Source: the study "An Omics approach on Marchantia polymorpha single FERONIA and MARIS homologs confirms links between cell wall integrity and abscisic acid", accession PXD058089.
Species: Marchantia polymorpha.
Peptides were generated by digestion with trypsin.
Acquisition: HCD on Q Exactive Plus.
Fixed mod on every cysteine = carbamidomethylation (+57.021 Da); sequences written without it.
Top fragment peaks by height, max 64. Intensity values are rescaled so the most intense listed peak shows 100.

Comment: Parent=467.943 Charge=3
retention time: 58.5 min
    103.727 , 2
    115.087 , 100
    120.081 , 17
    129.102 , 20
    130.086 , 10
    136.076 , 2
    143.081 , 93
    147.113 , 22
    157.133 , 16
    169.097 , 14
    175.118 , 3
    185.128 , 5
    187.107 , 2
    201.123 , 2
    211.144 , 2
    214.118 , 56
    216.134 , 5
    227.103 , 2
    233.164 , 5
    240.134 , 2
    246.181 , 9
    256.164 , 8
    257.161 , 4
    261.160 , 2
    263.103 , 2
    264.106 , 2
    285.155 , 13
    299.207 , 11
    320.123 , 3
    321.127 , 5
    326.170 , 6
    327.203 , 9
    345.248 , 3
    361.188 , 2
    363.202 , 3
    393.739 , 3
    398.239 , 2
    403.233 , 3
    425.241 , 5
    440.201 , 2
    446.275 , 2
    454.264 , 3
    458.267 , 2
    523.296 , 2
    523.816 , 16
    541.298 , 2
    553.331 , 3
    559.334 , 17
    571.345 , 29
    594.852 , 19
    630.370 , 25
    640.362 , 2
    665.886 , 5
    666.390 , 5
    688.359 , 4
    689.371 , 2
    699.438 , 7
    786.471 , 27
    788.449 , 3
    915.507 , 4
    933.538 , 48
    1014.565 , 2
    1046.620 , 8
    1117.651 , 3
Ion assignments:
m/z 147.113: y1 +K
m/z 246.181: y2 +V
m/z 345.248: y3 +V
m/z 571.345: y5 +PE
m/z 699.438: y6 +K
m/z 786.471: y7 +S
m/z 393.739: y7(2+)
m/z 933.538: y8 +F
m/z 1046.620: y9 +I
m/z 523.816: y9(2+)
m/z 1117.651: y10 +A
m/z 559.334: y10(2+)
m/z 594.852: y11(2+) +A
m/z 630.370: y12(2+) +A
m/z 665.886: y13(2+) +A
m/z 143.081: b2 +AA
m/z 214.118: b3 +A
m/z 285.155: b4 +A
m/z 129.102: y1-18
m/z 130.086: y1-17
m/z 553.331: y5-18
m/z 458.267: y8-18(2+)
m/z 115.087: a2
m/z 257.161: a4
m/z 157.133: int(AI-28)
m/z 185.128: int(AI)
m/z 216.134: int(SK)
m/z 227.103: int(PE)
m/z 233.164: int(IF-28)
m/z 256.164: int(AAI)
m/z 261.160: int(IF)
m/z 326.170: int(PEV)
m/z 327.203: int(AAAI)
m/z 363.202: int(FSK)
m/z 403.233: int(AAIF)
m/z 425.241: int(PEVV)
m/z 454.264: int(KPEV)
m/z 120.081: F immonium
m/z 666.390: y13(2+) M+1
Assignment: AAAAAIFSKPEVVK [99%]
Formula: C65H108N16O18
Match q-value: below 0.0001
Observed mass: 1400.807 Da
Stretches of unproven order: P10-E11